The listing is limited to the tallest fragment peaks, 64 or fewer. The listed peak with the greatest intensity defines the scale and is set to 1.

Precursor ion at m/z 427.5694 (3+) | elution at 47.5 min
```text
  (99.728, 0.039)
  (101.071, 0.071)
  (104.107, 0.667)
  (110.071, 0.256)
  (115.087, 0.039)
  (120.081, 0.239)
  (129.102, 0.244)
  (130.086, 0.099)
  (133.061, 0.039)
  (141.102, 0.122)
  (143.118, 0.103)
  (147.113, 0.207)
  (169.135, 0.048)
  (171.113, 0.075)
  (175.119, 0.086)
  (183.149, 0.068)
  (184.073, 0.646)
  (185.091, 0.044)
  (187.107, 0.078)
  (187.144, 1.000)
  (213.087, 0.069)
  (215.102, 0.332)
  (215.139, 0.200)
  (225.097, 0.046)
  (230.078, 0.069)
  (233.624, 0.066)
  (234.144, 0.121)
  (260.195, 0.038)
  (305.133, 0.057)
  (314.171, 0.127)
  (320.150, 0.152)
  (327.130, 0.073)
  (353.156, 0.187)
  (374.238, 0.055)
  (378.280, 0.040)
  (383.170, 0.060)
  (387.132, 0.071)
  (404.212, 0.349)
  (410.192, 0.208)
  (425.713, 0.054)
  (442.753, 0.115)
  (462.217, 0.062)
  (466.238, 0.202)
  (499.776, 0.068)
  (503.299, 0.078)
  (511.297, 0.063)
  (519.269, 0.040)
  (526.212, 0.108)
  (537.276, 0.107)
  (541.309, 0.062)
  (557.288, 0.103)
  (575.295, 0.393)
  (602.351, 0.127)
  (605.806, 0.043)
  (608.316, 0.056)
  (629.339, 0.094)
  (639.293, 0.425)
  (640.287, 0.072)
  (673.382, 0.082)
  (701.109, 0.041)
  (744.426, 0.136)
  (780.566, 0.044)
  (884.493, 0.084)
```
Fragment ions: 147.113: y1 +K | 260.195: y2 +L | 374.238: y3 +N | 602.351: y5 +VE | 673.382: y6 +A | 744.426: y7 +A | 225.097: b2 +HS | 353.156: b3 +Q | 466.238: b4 +L | 233.624: b4++ | 537.276: b5 +A | 608.316: b6 +A | 129.102: y1-H2O | 130.086: y1-NH3 | 519.269: b5-H2O | 101.071: immonium Q | 110.071: immonium H
Putative IDs:
1) HSQLAAAVENLK - 0.99
Modifications: none
Chemical formula: C55H93N17O18
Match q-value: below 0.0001
Species: Bos taurus
Residues whose order the peaks leave open: H1-S2, V8-E9

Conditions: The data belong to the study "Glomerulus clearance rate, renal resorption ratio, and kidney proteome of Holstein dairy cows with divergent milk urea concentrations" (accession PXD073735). Derived from Bos taurus. Conditions of this sample: strain: German Holstein; material: kidney cortex and medulla; medium: total mixed ration, 15% crude protein. Cleavage enzyme: trypsin. The instrument was Q Exactive HF.